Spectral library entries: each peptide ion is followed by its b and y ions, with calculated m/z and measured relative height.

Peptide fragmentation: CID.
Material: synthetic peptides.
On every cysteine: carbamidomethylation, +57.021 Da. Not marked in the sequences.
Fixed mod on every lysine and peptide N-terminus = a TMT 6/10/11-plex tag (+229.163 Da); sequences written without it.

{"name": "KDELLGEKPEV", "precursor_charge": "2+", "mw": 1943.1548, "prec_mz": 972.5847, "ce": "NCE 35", "Mz": [344.18,529.34,557.85,587.43,622.37,679.37,701.44,702.46,801.00,830.48,831.50,849.52,887.50,914.05,944.58,1000.59,1057.67,1113.67,1114.69,1242.71,1243.73,1357.74,1600.99], "y": [0.01,0.02,0.01,0.17,0.05,0.02,0.46,0.83,0.99,0.09,0.20,0.10,0.34,1.00,0.24,0.11,0.30,0.16,0.17,0.39,0.70,0.14,0.05], "ion": ["y3","b5++","b6++","b1","b7++","y10++","y4","b2","b8++","y5","b3","b9++","y6","b10++","b4","y7","b5","y8","b6","y9","b7","y10","b8"]}

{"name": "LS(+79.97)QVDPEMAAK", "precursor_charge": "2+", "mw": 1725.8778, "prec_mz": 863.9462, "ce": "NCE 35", "Mz": [343.25,376.28,447.31,510.25,518.35,638.31,649.39,737.38,778.43,852.41,875.49,990.51,1078.50,1089.58,1209.54,1217.64,1280.58,1351.62,1384.64], "y": [0.04,0.07,0.05,0.02,0.03,0.02,0.09,0.12,0.02,0.25,1.00,0.14,0.03,0.06,0.01,0.09,0.01,0.02,0.01], "ion": ["b1","y1","y2","b2","y3","b3","y4","b4","y5","b5","y6","y7","b7","y8","b8","y9","b9","b10","y10"]}

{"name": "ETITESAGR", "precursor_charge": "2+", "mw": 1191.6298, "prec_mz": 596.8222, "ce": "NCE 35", "Mz": [175.12,232.14,260.13,303.18,359.21,367.20,390.21,417.72,460.26,519.25,573.34,620.30,674.39,733.38,803.43,834.43,890.47,961.50,1018.53], "y": [0.10,0.02,0.02,0.03,0.46,0.02,1.00,0.01,0.26,0.10,0.64,0.23,0.27,0.21,0.91,0.76,0.23,0.33,0.38], "ion": ["y1","y2","y5++","y3","b1","y7++","y4","y8++","b2","y5","b3","y6","b4","y7","b5","y8","b6","b7","b8"]}

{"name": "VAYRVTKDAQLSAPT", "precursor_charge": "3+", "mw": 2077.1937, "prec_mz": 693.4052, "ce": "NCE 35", "Mz": [217.12,288.16,329.24,360.22,400.28,488.27,563.34,630.85,638.91,696.42,731.94,758.44,795.97,818.51,839.97,852.51,875.49,896.03,919.56,931.55], "y": [0.14,0.02,0.02,0.02,0.02,0.02,0.04,0.02,0.07,0.18,0.06,0.01,0.29,0.01,0.02,0.36,0.10,0.74,0.02,1.00], "ion": ["y2","y3","b1","b4++","b2","y5","b3","y10++","b7++","b8++","b9++","y12++","b10++","b5","y13++","b11++","y14++","b12++","b6","b13++"]}

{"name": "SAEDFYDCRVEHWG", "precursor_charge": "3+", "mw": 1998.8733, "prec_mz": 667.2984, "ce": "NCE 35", "Mz": [262.12,399.18,472.21,517.28,528.22,611.26,627.29,632.31,684.79,687.30,736.84,742.31,779.38,801.36,869.89,942.44,943.42,1057.47,1058.45], "y": [0.02,0.03,0.11,0.02,0.02,0.02,0.02,0.18,0.13,0.05,0.06,0.02,0.04,0.34,1.00,0.01,0.01,0.12,0.07], "ion": ["y2","y3","y7++","b3","y4","y9++","y5","b4","y10++","b9++","b10++","y11++","b5","b11++","b12++","b6","y7","b7","y8"]}

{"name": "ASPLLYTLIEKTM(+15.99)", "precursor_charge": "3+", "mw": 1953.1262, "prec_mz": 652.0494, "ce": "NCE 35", "Mz": [267.10,312.68,377.20,433.75,485.29,490.29,540.81,598.38,622.34,624.36,711.46,735.43,753.40,844.52,866.49,874.52,895.05,975.57,979.57,1080.62,1088.66], "y": [0.11,0.01,0.01,0.03,0.04,0.03,0.10,0.08,0.09,0.48,0.05,0.06,0.31,1.00,0.16,0.05,0.55,0.04,0.02,0.05,0.03], "ion": ["y2","y3++","y4++","y5++","b3","y6++","y7++","b4","y8++","y3","b5","y10++","y4","b11++","y5","b6","b12++","b7","y6","y7","b8"]}

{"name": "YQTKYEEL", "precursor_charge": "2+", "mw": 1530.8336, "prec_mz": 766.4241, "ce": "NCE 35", "Mz": [393.23,490.30,521.29,571.83,622.34,636.36,700.88,910.51,979.60,1011.56,1139.61], "y": [0.10,0.17,0.08,0.17,0.15,0.72,1.00,0.06,0.02,0.07,0.11], "ion": ["b1","b4++","b2","b5++","b3","b6++","b7++","y5","b4","y6","y7"]}